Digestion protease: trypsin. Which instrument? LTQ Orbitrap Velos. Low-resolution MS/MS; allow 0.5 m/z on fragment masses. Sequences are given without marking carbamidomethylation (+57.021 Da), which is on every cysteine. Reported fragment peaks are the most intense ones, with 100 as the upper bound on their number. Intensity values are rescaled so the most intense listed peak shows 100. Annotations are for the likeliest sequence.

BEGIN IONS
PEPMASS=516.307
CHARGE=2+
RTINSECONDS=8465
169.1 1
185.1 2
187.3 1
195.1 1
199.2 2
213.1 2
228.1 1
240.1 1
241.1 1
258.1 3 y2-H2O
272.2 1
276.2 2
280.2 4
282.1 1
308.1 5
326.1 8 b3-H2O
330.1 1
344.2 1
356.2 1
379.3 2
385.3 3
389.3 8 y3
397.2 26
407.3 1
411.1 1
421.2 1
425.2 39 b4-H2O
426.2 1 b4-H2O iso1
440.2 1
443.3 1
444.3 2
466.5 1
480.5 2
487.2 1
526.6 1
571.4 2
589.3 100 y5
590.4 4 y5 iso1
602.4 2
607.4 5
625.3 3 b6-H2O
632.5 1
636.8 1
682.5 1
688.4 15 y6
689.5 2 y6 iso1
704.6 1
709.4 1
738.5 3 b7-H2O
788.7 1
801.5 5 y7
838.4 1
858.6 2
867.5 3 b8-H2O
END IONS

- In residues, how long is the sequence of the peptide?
  Peptide length = 9 residues.

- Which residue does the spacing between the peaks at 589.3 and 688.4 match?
  The difference is 99.1, which corresponds to valine (V), residue mass 99.1.

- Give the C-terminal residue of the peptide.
  K (lysine).

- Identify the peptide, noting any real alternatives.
  ETLVSLLEK 99%

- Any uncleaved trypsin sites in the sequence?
  Zero.

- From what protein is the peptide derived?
  AMMECR1, putative (CGC20_33645, A0A3Q8IJ16), residues 143 to 151.

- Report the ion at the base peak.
  Ion: y5. m/z: 589.3. Corresponds to the last 5 residues (SLLEK), charge 1+.

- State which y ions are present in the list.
  y3, y5, y6 and y7.